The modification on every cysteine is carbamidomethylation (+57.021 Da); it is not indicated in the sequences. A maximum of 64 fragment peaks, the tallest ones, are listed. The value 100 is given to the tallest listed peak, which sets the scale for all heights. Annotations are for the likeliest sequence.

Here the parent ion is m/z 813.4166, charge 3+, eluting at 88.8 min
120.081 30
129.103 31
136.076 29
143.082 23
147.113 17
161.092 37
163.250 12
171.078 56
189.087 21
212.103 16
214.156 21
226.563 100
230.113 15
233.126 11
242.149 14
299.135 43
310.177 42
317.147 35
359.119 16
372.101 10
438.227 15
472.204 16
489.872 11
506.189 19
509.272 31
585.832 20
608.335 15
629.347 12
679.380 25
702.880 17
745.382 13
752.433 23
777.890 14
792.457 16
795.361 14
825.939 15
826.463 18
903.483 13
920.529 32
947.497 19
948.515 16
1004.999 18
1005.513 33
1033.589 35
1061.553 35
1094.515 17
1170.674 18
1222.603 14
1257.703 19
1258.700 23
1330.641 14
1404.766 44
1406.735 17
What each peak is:
| m/z | ion |
|---|---|
| 147.113 | y1 |
| 310.177 | y2 |
| 438.227 | y3 |
| 509.272 | y4 |
| 608.335 | y5 |
| 679.380 | y6 |
| 792.457 | y7 |
| 920.529 | y8 |
| 1033.589 | y9 |
| 1170.674 | y10 |
| 585.832 | y10²⁺ |
| 1257.703 | y11 |
| 629.347 | y11²⁺ |
| 1404.766 | y12 |
| 702.880 | y12²⁺ |
| 752.433 | y13²⁺ |
| 825.939 | y14²⁺ |
| 947.497 | y16²⁺ |
| 1004.999 | y17²⁺ |
| 1061.553 | y18²⁺ |
| 189.087 | b2 |
| 317.147 | b3 |
| 129.103 | y1-H2O |
| 903.483 | y8-NH3 |
| 171.078 | b2-H2O |
| 299.135 | b3-H2O |
| 161.092 | a2 |
| 212.103 | int TQ-H2O |
| 214.156 | int QL-CO |
| 230.113 | int TQ |
| 242.149 | int QL |
| 359.119 | int DDQ |
| 472.204 | int QLDD |
| 506.189 | int DDQF |
| 120.081 | imm(F) |
| 136.076 | imm(Y) |
| 1258.700 | y11 M+1 |
Top hit: STQLDDQFVFSHIQLAVAQYK (prob. 99%)
Modifications: none
Monoisotopic mass: 2437.2278 Da
Precursor error: +0.1 ppm
Bond coverage: 18 of 20
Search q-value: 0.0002

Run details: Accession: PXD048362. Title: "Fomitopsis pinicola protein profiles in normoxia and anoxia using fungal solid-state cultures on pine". organism=Fomitopsis pinicola. Enzymatic digestion was performed using trypsin. Spectra from Orbitrap Exploris 480.